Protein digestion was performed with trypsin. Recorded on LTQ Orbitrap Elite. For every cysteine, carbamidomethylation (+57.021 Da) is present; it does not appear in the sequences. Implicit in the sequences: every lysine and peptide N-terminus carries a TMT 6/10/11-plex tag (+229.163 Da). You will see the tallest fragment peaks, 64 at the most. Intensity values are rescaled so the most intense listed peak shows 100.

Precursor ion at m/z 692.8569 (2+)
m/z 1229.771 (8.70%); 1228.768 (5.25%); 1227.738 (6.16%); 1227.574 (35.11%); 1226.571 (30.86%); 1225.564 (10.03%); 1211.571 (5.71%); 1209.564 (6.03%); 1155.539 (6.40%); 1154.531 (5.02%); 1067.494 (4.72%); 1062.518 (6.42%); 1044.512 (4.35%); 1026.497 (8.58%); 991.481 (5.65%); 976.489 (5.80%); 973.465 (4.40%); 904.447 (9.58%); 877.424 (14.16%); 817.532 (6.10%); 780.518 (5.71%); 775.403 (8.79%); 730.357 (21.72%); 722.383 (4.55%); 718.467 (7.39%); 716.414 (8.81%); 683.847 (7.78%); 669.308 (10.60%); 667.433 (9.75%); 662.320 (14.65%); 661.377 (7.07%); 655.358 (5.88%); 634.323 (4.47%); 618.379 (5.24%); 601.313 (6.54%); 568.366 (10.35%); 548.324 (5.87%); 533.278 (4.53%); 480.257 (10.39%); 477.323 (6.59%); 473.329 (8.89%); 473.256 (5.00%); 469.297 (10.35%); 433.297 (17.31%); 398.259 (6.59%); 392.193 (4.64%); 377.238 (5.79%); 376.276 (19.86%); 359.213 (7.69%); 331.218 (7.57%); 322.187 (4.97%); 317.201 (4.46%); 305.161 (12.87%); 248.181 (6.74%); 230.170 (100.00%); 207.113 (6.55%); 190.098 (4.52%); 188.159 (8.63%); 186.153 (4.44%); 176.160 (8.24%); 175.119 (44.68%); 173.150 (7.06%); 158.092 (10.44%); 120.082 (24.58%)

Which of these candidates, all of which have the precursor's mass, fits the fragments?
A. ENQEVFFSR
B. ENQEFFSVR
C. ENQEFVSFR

Option C. b and y ions with a match: 8 for A, 8 for B and 10 for C.

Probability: 99%
Fragment annotation: {"y1": 175.119, "y2": 322.187, "y5": 655.358, "y8": 1026.497, "b1": 359.213, "b2": 473.256, "b3": 601.313, "b4": 730.357, "b5": 877.424, "b6": 976.489, "y1-NH3": 158.092, "y2-NH3": 305.161, "y3-NH3": 392.193, "a1": 331.218, "precursor-H2O(2+)": 683.847, "imm. F": 120.082, "whole tag": 230.170}